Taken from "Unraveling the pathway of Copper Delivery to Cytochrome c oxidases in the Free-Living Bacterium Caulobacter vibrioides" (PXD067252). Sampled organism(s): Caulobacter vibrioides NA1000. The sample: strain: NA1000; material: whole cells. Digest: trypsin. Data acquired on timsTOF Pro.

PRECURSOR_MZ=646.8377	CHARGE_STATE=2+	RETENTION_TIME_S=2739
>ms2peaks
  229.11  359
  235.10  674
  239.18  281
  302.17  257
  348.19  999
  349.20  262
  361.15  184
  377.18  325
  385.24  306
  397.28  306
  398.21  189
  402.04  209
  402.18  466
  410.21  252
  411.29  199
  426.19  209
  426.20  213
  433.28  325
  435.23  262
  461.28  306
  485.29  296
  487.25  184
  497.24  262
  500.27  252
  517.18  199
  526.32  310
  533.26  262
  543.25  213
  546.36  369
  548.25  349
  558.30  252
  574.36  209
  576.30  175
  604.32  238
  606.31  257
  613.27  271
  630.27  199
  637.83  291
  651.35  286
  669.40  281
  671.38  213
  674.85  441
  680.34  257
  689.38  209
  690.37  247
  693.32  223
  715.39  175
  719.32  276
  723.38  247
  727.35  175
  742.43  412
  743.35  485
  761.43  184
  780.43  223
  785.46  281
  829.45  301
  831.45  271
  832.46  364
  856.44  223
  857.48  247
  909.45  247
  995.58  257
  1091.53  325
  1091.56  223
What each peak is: b2+ (235.10), b3+ (348.19), a4+ (433.28), b4+ (461.28), y6+ (533.26), a5+ (546.36), b5+ (574.36), prec-H2O++ (637.83), b6-H2O+ (671.38), b6+ (689.38), y8+ (719.32), b7-H2O+ (742.43), b8+ (831.45)
Putative peptide: AYLLLDAASGDLA
Estimated probability: 0.99
Other contenders: none in contention
Modifications: none; Theoretical neutral mass: 1291.6660 Da; Mass error: -4.0 ppm; Intensity explained: 26%; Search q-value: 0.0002; From protein: Polar localization protein TipN (tipN, A0A0H3C899); Location: 870-882; Taxon: Caulobacter vibrioides; Neutral mass: 1291.661 Da